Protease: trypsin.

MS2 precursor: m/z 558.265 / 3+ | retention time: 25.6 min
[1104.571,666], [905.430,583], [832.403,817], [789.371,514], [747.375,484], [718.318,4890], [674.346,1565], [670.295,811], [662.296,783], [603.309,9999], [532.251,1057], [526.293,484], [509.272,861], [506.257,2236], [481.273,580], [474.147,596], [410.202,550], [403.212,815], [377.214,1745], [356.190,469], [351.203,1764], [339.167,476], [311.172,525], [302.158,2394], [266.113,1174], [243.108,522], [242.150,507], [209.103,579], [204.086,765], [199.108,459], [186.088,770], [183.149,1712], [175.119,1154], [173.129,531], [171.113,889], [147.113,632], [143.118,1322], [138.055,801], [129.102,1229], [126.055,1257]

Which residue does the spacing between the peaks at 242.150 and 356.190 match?
Difference 114.040, in line with asparagine (N) (residue mass 114.043).

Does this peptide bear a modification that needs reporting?
No, there is none to report.

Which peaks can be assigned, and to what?
175.119 = y(1) +R | 377.214 = y(3) +TT | 506.257 = y(4) +E | 603.309 = y(5) +P | 302.158 = y(5)²⁺ | 674.346 = y(6) +A | 789.371 = y(7) +D | 171.113 = b(2) +AV | 242.150 = b(3) +A | 356.190 = b(4) +N | 526.293 = b(6) +GI | 339.167 = b(4)-NH3 | 509.272 = b(6)-NH3 | 143.118 = a(2) | 186.088 = int AN | 243.108 = int ANG

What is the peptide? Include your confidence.
AVANGIAGDDDAPETTR (very strong)

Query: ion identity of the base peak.
m/z 603.309 corresponds to y(5), i.e. the last 5 residues (PETTR), charge 1+.

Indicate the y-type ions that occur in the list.
y1, y3, y4, y5, y6 and y7.

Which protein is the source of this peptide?
C2H2-type domain-containing protein (SMACR_02926, A0A8S8ZYW4), residues 341 to 357.

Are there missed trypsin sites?
There are none.